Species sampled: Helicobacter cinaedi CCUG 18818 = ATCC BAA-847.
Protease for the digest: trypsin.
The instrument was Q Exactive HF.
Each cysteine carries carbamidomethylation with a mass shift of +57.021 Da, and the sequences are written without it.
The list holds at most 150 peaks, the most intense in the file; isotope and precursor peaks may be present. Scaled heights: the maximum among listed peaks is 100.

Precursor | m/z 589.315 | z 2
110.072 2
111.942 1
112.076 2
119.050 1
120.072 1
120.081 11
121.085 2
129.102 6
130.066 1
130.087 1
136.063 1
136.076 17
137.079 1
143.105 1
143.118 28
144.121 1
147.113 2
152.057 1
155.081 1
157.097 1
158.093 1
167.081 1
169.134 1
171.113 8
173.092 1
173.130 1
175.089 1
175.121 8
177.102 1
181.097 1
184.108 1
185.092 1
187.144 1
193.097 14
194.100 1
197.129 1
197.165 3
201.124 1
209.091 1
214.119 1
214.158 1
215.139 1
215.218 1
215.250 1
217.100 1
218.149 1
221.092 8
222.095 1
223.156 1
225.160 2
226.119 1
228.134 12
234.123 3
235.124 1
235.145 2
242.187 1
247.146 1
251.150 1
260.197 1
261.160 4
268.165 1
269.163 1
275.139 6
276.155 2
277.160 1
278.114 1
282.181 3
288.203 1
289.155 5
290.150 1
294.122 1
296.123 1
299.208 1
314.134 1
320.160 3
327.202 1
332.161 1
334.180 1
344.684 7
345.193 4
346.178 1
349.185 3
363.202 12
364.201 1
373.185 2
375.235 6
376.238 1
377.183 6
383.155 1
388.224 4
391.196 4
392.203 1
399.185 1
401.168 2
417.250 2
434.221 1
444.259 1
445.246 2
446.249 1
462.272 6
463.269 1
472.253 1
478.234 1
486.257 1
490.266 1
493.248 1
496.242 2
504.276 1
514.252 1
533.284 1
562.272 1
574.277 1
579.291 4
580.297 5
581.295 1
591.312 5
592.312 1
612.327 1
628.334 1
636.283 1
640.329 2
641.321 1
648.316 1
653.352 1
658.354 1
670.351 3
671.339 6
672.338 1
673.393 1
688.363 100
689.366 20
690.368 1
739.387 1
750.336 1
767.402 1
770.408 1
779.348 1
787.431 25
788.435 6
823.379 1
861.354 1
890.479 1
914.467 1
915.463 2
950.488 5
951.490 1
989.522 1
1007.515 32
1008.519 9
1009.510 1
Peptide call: GIGYVPSESIR (prob. 0.99)
Chemical formula: C52H84N14O17
Monoisotopic mass: 1176.6139 Da
Share of listed intensity explained: 70%
Cleavages seen: 9 of 10
Protein match: DNA-directed RNA polymerase subunit alpha (rpoA, A0AAI8QGM9)
Measured neutral mass: 1176.615 Da
Assignments: immonium Y (136.076) | immonium Y 13C (137.079) | a2 (143.118) | a2 13C (144.121) | internal PS-28 (157.097) | y1-17 (158.093) | internal PS-18 (167.081) | internal VP-28 (169.134) | b2 (171.113) | internal SI-28 (173.130) | y1 (175.121) | internal PS (185.092) | internal GY-28 (193.097) | internal GY-28 13C (194.100) | internal VP (197.129) | internal SI (201.124) | internal GY (221.092) | internal GY 13C (222.095) | b3 (228.134) | y2 (288.203) | internal PSE-18 (296.123) | internal PSE (314.134) | internal GYV (320.160) | y6(2+) (344.684) | a4 (363.202) | b4-18 (373.185) | y3 (375.235) | y3 13C (376.238) | b4 (391.196) | b4 13C (392.203) | internal PSES (401.168) | a5 (462.272) | b5-18 (472.253) | b5 (490.266) | y4 (504.276) | internal PSESI (514.252) | y5-17 (574.277) | y5 (591.312) | y5 13C (592.312) | y6-18 (670.351) | y6-17 (671.339) | y6-17 13C (672.338) | y6 (688.363) | y6 13C (689.366) | y6 13C2 (690.368) | y7-17 (770.408) | y7 (787.431) | y7 13C (788.435) | y8 (950.488) | y8 13C (951.490) | y9 (1007.515) | y9 13C (1008.519)